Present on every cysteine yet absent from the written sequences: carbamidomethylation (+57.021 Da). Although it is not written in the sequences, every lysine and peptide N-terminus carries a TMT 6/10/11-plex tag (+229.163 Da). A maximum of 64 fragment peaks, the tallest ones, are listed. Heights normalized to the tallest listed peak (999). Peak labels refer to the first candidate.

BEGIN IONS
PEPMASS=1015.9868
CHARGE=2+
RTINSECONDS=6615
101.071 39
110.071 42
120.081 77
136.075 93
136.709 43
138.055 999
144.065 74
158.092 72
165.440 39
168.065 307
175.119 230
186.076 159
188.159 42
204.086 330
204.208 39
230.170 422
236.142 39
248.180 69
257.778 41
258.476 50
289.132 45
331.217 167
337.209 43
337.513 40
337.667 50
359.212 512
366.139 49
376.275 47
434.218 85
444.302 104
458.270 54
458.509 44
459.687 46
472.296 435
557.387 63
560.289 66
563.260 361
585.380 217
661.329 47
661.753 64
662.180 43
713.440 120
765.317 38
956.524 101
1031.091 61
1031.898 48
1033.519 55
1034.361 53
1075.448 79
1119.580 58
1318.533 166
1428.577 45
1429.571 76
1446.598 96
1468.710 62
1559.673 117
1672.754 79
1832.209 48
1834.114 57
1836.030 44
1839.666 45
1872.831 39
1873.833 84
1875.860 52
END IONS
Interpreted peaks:
y1 175.119
y3 434.218
y4 563.260
y6 765.317
y8 1075.448
y11 1318.533
y12 1446.598
y13 1559.673
y14 1672.754
b1 359.212
b2 472.296
b3 585.380
b4 713.440
b7 956.524
b8 1119.580
b11 1468.710
y1-NH3 158.092
y2-NH3 289.132
y12-H2O 1428.577
y12-NH3 1429.571
a1 331.217
a2 444.302
a3 557.387
immonium Q 101.071
immonium F 120.081
immonium Y 136.075
intact tag 230.170
First choice: ELIQGGEYFSDEQMR (almost certain)
Modified residues: only the fixed ones; Precursor mass error: -1.4 ppm; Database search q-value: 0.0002; From protein: Coiled-coil domain-containing protein 97 (Ccdc97, Q9DBT3); Position in protein: 164-178

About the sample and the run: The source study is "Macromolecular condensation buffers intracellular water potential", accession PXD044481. The sample material stems from Mus musculus. Experimental condition: material: primary lung fibroblasts; tmt channels: control, hypoosmotic, hyperosmotic, low temperature, high temperature (duplicates) mixed in one run. The digesting enzyme was trypsin. Fragmentation: HCD; instrument: Q Exactive.